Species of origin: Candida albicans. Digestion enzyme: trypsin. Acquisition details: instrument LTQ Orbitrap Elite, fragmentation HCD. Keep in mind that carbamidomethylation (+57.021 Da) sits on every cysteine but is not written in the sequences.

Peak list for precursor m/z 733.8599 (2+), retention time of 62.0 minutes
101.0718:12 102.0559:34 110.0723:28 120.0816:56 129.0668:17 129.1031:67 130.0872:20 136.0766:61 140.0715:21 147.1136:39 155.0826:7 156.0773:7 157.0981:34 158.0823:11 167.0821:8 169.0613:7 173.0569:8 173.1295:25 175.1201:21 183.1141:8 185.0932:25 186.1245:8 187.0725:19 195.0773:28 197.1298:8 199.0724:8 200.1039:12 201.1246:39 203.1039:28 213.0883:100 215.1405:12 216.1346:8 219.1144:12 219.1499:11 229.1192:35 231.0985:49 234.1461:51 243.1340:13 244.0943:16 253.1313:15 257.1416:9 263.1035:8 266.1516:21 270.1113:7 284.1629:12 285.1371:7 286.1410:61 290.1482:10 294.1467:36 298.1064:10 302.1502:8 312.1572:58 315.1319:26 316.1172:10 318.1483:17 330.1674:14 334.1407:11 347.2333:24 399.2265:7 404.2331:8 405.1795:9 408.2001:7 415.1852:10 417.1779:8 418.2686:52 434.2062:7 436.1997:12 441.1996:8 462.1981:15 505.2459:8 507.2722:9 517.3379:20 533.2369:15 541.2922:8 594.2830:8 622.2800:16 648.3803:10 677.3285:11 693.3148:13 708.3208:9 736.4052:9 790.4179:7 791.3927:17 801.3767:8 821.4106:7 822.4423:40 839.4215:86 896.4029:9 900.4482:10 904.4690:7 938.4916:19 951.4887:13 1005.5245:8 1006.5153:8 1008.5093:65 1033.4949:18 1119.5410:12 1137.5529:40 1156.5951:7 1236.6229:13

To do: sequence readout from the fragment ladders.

Precursor neutral mass is 1465.705 Da (m/z 733.8599, charge state 2+).

y series, read from the C-terminus, starting from water plus a proton (19.018):
y1 147.1136: +128.0958 = K
y2 234.1461: +87.0325 = S
y3 347.2333: +113.0872 = L/I
y4 418.2686: +71.0353 = A
y5 517.3379: +99.0693 = V
y6 648.3803: +131.0424 = M
y8 822.4423: +174.0620 = a gap consistent with S + S
y9 951.4887: +129.0464 = E
y10 1008.5093: +57.0206 = G
y11 1137.5529: +129.0436 = E
y12 1236.6229: +99.0700 = V
MH+ minus the last y ion: 230.09 = a mass that would fit E + T, or M + V

Stepping through the b ions from the N-terminus, beginning from a proton (1.007):
b2 231.0985: +230.0912 = a mass that would fit E + T, or M + V
b3 330.1674: +99.0689 = V

What the steps support is [230.0912]VEGE[174.0620]MVALSK; they leave the rest open. L stands for leucine or isoleucine, which have the same mass.

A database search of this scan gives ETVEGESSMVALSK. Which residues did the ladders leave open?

230.0912 Da is ET, whose residues add up to 230.090.
174.0620 Da is SS, whose residues add up to 174.064.
Its calculated mass is 1465.697 Da, and the precursor gives 1465.705.

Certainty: 99%
Interpreted peaks: 147.1136 y1, 234.1461 y2, 347.2333 y3, 418.2686 y4, 517.3379 y5, 648.3803 y6, 822.4423 y8, 951.4887 y9, 1008.5093 y10, 1137.5529 y11, 1236.6229 y12, 231.0985 b2, 330.1674 b3, 129.1031 y1-H2O, 130.0872 y1-NH3, 216.1346 y2-H2O, 1119.5410 y11-H2O, 213.0883 b2-H2O, 312.1572 b3-H2O, 441.1996 b4-H2O, 102.0559 a1, 203.1039 a2, 286.1410 VEG internal, 298.1064 EGE-H2O internal, 316.1172 EGE internal, 318.1483 SMV internal, 405.1795 SSMV internal, 415.1852 VEGE internal